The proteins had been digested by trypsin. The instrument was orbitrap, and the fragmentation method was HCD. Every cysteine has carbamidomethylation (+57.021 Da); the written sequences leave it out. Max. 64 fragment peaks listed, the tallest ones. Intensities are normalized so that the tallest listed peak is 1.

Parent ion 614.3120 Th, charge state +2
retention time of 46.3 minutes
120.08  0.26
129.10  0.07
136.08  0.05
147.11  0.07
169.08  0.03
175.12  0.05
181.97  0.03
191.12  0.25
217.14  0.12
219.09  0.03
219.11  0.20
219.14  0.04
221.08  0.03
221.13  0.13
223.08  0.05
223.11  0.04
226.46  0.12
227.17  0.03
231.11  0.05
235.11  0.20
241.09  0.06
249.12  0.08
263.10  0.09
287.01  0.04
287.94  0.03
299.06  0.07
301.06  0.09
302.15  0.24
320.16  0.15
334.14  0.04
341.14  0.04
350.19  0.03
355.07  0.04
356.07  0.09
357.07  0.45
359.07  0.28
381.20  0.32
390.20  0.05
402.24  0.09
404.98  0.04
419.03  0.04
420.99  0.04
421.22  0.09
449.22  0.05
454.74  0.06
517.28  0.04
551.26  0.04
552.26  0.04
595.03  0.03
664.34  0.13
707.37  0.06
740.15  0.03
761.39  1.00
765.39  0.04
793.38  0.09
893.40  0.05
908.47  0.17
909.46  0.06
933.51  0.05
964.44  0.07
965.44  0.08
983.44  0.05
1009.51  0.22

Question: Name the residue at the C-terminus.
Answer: R, that is, arginine.

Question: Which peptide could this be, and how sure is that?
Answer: AFTFPFDQVR
Confidence: 99%

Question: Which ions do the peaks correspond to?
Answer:
175.12 y1
402.24 y3
517.28 y4
664.34 y5
761.39 y6
381.20 y6^2
908.47 y7
454.74 y7^2
1009.51 y8
219.11 b2
320.16 b3
302.15 b3-18
449.22 b4-18
191.12 a2
221.13 FT-28 internal
231.11 FT-18 internal
235.11 FD-28 internal
249.12 FT internal
263.10 FD internal
120.08 imm. F